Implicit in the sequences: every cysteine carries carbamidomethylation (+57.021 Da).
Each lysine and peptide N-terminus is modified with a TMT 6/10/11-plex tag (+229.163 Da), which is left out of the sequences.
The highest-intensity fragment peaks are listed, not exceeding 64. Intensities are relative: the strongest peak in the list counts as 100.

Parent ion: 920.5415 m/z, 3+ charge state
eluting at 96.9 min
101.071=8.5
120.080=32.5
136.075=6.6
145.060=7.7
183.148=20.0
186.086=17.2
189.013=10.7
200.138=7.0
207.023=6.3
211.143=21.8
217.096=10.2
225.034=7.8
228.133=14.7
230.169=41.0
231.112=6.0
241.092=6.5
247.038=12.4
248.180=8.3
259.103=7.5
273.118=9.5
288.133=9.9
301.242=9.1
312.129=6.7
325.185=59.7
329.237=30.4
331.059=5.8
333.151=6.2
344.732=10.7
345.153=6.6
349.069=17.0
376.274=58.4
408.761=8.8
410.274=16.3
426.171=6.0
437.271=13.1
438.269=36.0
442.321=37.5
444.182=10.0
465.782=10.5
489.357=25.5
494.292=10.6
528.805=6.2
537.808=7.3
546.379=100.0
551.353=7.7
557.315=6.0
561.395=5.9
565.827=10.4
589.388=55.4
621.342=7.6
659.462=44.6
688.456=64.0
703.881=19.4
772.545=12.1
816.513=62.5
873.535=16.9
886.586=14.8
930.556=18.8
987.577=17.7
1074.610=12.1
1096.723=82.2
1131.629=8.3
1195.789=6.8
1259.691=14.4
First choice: VIFVQGGGSGQFSAVPLNLIGLK (99%)
Chemical formula: C123[13C]8H213N29[15N]2O33
Monoisotopic mass: 2758.6151 Da
Intensity explained: 79%
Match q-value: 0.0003
Source protein: Phosphoserine aminotransferase (Psat1, Q99K85)
Protein positions: 72-94
Species: Mus musculus
Stretches of unproven order: F12-A14, P16-L17
Peak identities: immonium Q = 101.071, immonium F = 120.080, internal GS = 145.060, internal PL-CO = 183.148, internal QG = 186.086, internal VQ-CO = 200.138, internal PL = 211.143, internal VQ = 228.133, whole tag = 230.169, internal GGGS = 259.103, internal SGQ = 273.118, a1 = 301.242, internal PLN = 325.185, b1 = 329.237, internal GQF = 333.151, y1 = 376.274, internal PLNL = 438.269, b2 = 442.321, y2 = 489.357, y3 = 546.379, internal PLNLI = 551.353, a3 = 561.395, b3 = 589.388, y4 = 659.462, b4 = 688.456, y5 = 772.545, b5 = 816.513, b6 = 873.535, y6 = 886.586, b7 = 930.556, b8 = 987.577, b9 = 1074.610, y8 = 1096.723, b10 = 1131.629, y9 = 1195.789, b11 = 1259.691

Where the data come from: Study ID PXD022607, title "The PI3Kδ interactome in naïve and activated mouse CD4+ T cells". The sample analysed here came from Mus musculus. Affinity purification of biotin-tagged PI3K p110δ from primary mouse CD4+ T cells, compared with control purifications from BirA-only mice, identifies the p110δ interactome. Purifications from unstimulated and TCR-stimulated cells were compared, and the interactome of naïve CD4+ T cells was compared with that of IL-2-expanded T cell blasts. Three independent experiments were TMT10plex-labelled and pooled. Recorded for this sample: material: CD4+ T cell blasts; extract: streptavidin affinity purification; mixed: p110δ-AviTag vs control pull-down, unstimulated vs TCR-stimulated. The proteins had been digested by trypsin. Mass spectrometer: Q Exactive Plus. Fragmentation method: HCD.